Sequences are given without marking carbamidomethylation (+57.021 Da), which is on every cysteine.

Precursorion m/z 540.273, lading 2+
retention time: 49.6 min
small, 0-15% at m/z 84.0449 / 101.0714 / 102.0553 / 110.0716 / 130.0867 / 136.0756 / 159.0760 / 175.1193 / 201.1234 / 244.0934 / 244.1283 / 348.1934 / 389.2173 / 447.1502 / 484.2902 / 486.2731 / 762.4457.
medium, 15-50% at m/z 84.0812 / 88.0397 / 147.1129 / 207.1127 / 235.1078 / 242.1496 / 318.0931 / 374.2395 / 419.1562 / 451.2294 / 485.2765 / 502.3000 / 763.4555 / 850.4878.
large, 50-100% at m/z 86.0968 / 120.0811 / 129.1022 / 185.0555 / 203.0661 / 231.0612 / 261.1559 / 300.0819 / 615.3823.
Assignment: DDSFLQLNK
Probability correct: 0.99
Alternatives: none
Explained intensity: 78%; Cleavages seen: 7 of 8; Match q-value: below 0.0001; Protein match: Glucose-6-phosphate 1-dehydrogenase (SMACR_04606, A0A8S8ZYY3); Location: 100-108
Peak assignments: [(84.0449, "imm(Q-NH3)"), (84.0812, "imm(K-NH3)"), (86.0968, "imm(L/I)"), (88.0397, "a1+"), (101.0714, "imm(Q)"), (120.0811, "imm(F)"), (129.1022, "y1-H2O+"), (130.0867, "y1-NH3+"), (147.1129, "y1+"), (203.0661, "a2+"), (207.1127, "int SF-CO"), (231.0612, "b2+"), (235.1078, "int SF"), (242.1496, "int LQ"), (244.1283, "y2-NH3+"), (261.1559, "y2+"), (300.0819, "b3-H2O+"), (318.0931, "b3+"), (348.1934, "int SFL"), (374.2395, "y3+"), (389.2173, "int FLQ"), (447.1502, "b4-H2O+"), (484.2902, "y4-H2O+"), (485.2765, "y4-NH3+"), (502.3000, "y4+"), (615.3823, "y5+"), (762.4457, "y6+")]

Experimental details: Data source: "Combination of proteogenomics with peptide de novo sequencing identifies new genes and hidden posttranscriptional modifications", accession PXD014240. organism=Sordaria macrospora. Recorded for this sample: strain: R19027 (wild type); genotype: wild type; genome: PRJNA391581; material: mycelium; time: 7 days; medium: BMM liquid medium; method: trypsin digestion, pH 8. Proteins were proteolysed with trypsin.